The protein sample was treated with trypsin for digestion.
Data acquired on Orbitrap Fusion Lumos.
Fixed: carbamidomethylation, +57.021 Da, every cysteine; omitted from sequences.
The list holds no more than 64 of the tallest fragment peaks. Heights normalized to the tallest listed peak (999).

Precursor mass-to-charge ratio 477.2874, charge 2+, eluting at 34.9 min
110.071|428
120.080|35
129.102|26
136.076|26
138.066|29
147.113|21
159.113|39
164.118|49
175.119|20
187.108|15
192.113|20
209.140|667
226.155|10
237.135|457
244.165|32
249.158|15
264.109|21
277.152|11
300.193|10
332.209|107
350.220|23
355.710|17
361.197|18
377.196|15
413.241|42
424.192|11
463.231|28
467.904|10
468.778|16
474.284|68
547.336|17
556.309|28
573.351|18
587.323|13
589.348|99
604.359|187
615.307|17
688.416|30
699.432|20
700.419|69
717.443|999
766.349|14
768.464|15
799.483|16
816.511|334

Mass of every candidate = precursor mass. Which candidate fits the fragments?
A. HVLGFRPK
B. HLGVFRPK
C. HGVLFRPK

The peptide is HVLGFRPK (A). The b and y ions that match come to 9 for A, 5 for B and 5 for C.

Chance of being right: 99%
Peak identities:
y1 147.113
y2 244.165
y4 547.336
y5 604.359
y6 717.443
y7 816.511
b2 237.135
b3 350.220
b6^2 355.710
y1-H2O 129.102
y2-H2O 226.155
y6-NH3 700.419
y7-NH3 799.483
b3-H2O 332.209
a2 209.140
precursor-NH3^2 468.778
internal GFR 361.197
internal LGFR 474.284
immonium H 110.071
immonium F 120.080